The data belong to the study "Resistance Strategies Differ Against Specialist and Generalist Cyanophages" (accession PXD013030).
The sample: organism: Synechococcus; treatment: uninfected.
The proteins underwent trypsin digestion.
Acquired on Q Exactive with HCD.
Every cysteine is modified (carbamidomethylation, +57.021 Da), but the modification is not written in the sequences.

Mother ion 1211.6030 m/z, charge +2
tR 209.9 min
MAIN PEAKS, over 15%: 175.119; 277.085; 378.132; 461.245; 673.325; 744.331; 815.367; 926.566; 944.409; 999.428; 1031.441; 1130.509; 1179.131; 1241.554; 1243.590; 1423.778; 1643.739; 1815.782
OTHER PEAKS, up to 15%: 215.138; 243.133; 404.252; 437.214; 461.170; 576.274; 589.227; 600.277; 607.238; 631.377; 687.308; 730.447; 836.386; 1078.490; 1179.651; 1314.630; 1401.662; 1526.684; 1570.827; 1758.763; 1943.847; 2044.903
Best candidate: none found